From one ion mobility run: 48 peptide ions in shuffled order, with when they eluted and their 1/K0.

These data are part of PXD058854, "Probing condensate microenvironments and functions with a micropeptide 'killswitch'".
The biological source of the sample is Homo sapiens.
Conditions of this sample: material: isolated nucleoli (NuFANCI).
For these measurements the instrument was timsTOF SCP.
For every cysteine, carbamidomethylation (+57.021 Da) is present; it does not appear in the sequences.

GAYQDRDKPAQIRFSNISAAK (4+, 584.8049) RT 24.0 min; 1/K0 = 0.858
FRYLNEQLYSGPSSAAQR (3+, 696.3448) RT 32.0 min; 1/K0 = 0.872
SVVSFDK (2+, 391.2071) RT 20.7 min; 1/K0 = 0.710
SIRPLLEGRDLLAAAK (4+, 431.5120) RT 38.3 min; 1/K0 = 0.787
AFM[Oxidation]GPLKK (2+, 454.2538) RT 15.6 min; 1/K0 = 0.793
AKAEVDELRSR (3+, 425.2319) RT 12.9 min; 1/K0 = 0.715
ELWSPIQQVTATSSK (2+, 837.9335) RT 42.5 min; 1/K0 = 1.064
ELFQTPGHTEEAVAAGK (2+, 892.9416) RT 27.3 min; 1/K0 = 1.220
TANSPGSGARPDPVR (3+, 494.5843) RT 12.8 min; 1/K0 = 0.798
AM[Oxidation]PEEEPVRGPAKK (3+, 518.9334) RT 11.5 min; 1/K0 = 0.777
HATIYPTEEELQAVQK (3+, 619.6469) RT 30.7 min; 1/K0 = 0.890
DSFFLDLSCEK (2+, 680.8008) RT 46.2 min; 1/K0 = 0.965
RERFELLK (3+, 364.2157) RT 22.3 min; 1/K0 = 0.701
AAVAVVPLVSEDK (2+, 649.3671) RT 37.1 min; 1/K0 = 0.946
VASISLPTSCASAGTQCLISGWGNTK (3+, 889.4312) RT 47.3 min; 1/K0 = 1.059
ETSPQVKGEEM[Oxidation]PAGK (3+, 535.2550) RT 11.9 min; 1/K0 = 0.797
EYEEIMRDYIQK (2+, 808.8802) RT 33.4 min; 1/K0 = 1.063
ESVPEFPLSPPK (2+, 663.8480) RT 40.2 min; 1/K0 = 0.944
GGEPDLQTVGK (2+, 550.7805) RT 19.6 min; 1/K0 = 0.842
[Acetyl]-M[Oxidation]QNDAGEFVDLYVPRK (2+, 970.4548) RT 42.1 min; 1/K0 = 1.181
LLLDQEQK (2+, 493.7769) RT 22.6 min; 1/K0 = 0.835
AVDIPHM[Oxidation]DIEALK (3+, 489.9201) RT 41.3 min; 1/K0 = 0.812
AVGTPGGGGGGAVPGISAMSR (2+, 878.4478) RT 32.2 min; 1/K0 = 1.068
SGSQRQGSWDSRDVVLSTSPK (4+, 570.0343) RT 24.8 min; 1/K0 = 0.820
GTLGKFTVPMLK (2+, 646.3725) RT 40.6 min; 1/K0 = 0.976
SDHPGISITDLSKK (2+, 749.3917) RT 25.8 min; 1/K0 = 1.024
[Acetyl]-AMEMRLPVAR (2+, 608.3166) RT 39.6 min; 1/K0 = 0.932
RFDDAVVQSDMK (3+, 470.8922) RT 23.2 min; 1/K0 = 0.782
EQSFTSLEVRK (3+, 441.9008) RT 23.7 min; 1/K0 = 0.741
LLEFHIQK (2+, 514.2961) RT 26.7 min; 1/K0 = 0.854
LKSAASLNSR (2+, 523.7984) RT 12.2 min; 1/K0 = 0.856
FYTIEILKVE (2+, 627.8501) RT 49.1 min; 1/K0 = 0.922
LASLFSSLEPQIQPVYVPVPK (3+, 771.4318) RT 59.5 min; 1/K0 = 1.083
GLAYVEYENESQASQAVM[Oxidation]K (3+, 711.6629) RT 30.6 min; 1/K0 = 0.960
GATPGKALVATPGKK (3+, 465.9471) RT 14.6 min; 1/K0 = 0.769
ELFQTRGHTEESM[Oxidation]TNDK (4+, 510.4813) RT 18.8 min; 1/K0 = 0.791
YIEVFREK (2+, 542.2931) RT 25.0 min; 1/K0 = 0.883
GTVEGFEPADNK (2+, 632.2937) RT 20.5 min; 1/K0 = 0.904
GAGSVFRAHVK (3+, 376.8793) RT 14.9 min; 1/K0 = 0.685
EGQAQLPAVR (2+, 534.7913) RT 21.3 min; 1/K0 = 0.833
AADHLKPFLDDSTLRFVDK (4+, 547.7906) RT 39.7 min; 1/K0 = 0.851
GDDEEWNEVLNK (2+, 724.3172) RT 32.9 min; 1/K0 = 0.946
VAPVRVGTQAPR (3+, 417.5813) RT 16.6 min; 1/K0 = 0.738
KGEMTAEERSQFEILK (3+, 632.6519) RT 28.5 min; 1/K0 = 0.884
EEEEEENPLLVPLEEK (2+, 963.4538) RT 44.7 min; 1/K0 = 1.133
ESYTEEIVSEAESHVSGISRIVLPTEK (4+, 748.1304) RT 57.5 min; 1/K0 = 0.999
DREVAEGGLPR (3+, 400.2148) RT 14.6 min; 1/K0 = 0.714
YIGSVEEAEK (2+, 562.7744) RT 18.0 min; 1/K0 = 0.864